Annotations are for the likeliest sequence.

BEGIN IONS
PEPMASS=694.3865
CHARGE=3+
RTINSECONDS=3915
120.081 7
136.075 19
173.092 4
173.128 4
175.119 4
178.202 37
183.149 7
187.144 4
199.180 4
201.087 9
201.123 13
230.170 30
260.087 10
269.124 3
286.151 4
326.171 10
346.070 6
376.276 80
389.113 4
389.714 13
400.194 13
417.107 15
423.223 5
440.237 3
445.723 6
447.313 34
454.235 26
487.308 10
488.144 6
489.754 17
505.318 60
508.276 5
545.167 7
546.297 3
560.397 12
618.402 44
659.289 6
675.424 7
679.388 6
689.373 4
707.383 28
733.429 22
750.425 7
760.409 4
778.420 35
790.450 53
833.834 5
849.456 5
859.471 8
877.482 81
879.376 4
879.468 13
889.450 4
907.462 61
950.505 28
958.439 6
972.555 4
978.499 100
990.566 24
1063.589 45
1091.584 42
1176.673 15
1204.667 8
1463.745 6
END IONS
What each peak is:
376.276 → y1
505.318 → y2
618.402 → y3
733.429 → y4
790.450 → y5
877.482 → y6
990.566 → y7
286.151 → b2
400.194 → b3
707.383 → b6
778.420 → b7
389.714 → b7++
907.462 → b8
454.235 → b8++
978.499 → b9
489.754 → b9++
1091.584 → b10
546.297 → b10++
1204.667 → b11
1463.745 → b14
487.308 → y2-H2O
859.471 → y6-H2O
972.555 → y7-H2O
269.124 → b2-NH3
689.373 → b6-H2O
760.409 → b7-H2O
889.450 → b8-H2O
445.723 → b8-NH3++
679.388 → a6
750.425 → a7
879.468 → a8
950.505 → a9
1063.589 → a10
1176.673 → a11
173.092 → AE-CO internal
173.128 → LS-CO internal
201.087 → AE internal
201.123 → LS internal
260.087 → SGD internal
508.276 → PPLAE internal
230.170 → cleaved tag
Assignment: ERNPPLAEALLSGDLEK[+229.1629], probability 0.99
Monoisotopic mass: 2080.1367 Da
Explained intensity: 82%
From protein: Protein DDI1 homolog 2 (Ddi2, A2ADY9)
Protein positions: 154-170
Organism: Mus musculus
Measured neutral mass: 2080.138 Da
Order not shown by the fragments: E1-R2, P4-L6

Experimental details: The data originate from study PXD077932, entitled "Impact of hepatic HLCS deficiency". Species: Mus musculus. Conditions of this sample: run type: fraction series; material: liver; genotype: Hlcs floxed; time: 24 h fasted; tmt mix: eGFP-injected control and iCre-injected Hlcs liver knockout; fraction: 15. Digestion of the proteins employed trypsin. Precursors were fragmented using HCD; instrument: Orbitrap Fusion Lumos.